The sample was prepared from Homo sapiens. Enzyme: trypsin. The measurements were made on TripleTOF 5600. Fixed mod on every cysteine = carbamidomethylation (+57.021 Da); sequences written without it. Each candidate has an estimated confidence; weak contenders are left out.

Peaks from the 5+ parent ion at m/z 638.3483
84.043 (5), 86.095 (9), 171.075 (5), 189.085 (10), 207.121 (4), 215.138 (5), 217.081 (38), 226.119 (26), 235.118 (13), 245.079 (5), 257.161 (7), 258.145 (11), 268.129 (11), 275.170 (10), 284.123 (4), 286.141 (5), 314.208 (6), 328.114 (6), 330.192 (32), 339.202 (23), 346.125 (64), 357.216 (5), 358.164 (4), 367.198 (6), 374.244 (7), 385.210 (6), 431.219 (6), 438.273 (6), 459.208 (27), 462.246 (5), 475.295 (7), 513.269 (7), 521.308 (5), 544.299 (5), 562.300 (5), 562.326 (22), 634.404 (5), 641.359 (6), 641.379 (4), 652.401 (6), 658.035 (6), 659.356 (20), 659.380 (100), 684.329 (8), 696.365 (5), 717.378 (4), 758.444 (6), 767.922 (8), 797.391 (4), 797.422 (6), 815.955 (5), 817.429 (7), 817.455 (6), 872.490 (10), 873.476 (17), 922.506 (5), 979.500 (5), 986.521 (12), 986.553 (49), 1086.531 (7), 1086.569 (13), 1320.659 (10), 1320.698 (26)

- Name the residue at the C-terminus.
  The residue is lysine (K).

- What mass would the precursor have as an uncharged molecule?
  That works out to 3186.705 Da: (m/z − 1.00728) × 5.

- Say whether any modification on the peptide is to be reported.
  No.

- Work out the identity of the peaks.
  - 275.170: y2
- 374.244: y3
- 475.295: y4
- 562.326: y5
- 659.380: y6
- 330.192: y6^2
- 758.444: y7
- 873.476: y8
- 986.553: y9
- 922.506: y17^2
- 217.081: b2
- 346.125: b3
- 459.208: b4
- 684.329: b6
- 797.391: b7
- 257.161: y2-H2O
- 258.145: y2-NH3
- 357.216: y3-NH3
- 544.299: y5-H2O
- 641.359: y6-H2O
- 328.114: b3-H2O
- 979.500: b9-H2O
- 189.085: a2
- 431.219: a4
- 215.138: int(TL)
- 226.119: int(PQ)
- 245.079: int(DE)
- 268.129: int(PST-H2O)
- 286.141: int(PST)
- 314.208: int(LVT)
- 358.164: int(DEL)
- 385.210: int(VPST)
- 438.273: int(PQLV)
- 462.246: int(HPNL)
- 513.269: int(PSTVQ)
- 696.365: int(PHPNLH)
- 86.095: imm L/I

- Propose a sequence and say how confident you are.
  TDELPQLVTLPHPNLHGPEILDVPSTVQK
Est. probability: 99%

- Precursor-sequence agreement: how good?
  That is an error of +4.0 ppm, since the calculated m/z is 638.3458.

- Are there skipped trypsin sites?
  No missed sites.